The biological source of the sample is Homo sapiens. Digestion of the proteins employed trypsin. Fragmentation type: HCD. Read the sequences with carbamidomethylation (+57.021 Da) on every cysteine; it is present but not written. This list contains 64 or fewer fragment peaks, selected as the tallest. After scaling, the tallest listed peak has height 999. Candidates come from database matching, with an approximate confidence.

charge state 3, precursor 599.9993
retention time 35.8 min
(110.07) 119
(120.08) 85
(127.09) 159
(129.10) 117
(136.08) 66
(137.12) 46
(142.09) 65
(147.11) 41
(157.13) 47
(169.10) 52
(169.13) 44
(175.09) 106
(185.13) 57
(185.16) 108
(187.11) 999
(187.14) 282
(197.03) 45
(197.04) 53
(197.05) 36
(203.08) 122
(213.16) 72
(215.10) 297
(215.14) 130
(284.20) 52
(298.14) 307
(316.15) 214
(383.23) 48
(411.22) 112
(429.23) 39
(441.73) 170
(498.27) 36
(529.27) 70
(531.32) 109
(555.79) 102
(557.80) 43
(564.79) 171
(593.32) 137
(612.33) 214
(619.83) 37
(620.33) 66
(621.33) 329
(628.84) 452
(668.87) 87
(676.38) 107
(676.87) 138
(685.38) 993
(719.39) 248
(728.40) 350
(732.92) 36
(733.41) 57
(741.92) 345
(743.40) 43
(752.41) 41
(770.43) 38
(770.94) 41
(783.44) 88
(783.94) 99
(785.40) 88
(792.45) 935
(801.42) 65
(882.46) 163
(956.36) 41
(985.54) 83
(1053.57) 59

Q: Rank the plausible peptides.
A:
- DVTILAATNRPDRIDK | 99%

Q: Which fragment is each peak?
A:
187.11: a_2
685.38: y_12++
792.45: y_14++
628.84: y_11++
741.92: y_13++
298.14: b_3-H2O
215.10: b_2
187.14: TI-CO internal
316.15: b_3
882.46: b_9-NH3
676.87: y_12-NH3++
593.32: y_10++
215.14: TI internal
129.10: y_1-H2O
411.22: b_4-H2O
531.32: y_4
676.38: y_12-H2O++
783.94: y_14-NH3++
783.44: y_14-H2O++
620.33: y_11-NH3++
185.13: LA internal
733.41: y_13-NH3++
157.13: LA-CO internal
743.40: y_6
557.80: y_9++
147.11: y_1
429.23: b_4
619.83: y_11-H2O++
732.92: y_13-H2O++
498.27: y_8-H2O++